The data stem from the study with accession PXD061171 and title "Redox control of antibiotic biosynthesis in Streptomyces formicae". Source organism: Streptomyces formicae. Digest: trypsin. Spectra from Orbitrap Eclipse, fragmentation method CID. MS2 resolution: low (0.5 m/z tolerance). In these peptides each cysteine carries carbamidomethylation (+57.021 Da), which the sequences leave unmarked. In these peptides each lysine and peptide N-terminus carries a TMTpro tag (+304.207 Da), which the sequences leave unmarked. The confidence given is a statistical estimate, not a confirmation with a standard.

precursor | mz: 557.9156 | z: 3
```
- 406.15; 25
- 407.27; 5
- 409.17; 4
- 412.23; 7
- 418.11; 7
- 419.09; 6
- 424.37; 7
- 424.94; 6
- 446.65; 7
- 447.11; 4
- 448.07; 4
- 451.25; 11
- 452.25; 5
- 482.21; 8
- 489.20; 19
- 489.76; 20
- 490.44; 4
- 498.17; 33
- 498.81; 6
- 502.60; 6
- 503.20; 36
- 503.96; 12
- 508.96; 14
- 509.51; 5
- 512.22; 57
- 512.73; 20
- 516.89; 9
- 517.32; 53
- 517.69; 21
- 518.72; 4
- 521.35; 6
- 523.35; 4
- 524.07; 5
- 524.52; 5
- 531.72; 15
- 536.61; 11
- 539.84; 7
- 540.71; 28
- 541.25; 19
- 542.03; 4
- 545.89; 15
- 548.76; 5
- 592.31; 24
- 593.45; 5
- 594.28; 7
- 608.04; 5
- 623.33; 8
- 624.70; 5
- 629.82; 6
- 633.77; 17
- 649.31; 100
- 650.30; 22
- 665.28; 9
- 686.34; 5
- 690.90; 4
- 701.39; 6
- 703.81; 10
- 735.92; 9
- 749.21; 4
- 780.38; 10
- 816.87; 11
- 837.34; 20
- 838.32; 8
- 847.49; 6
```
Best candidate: ECADGWGWCAR
Assignment confidence: confident
Modified residues: only the fixed ones | Molecular formula: C65[13C]7H103N19[15N]2O21S2 | Intensity explained: 45% | Cleavages seen: 7 of 10 | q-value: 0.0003 | Measured neutral mass: 1670.725 Da | Order taken from the database: E1-C2, C9-R11
Marked peaks: y3 at 406.15; y3 M+1 at 407.27; b6-H2O^2 at 503.20; b6^2 at 512.22; y9^2 at 539.84; b7^2 at 540.71; y4 at 592.31; y4 M+1 at 593.45; b2 at 594.28; b8^2 at 633.77; y5 at 649.31; y5 M+1 at 650.30; b3 at 665.28; b4 at 780.38; b5 at 837.34; b5 M+1 at 838.32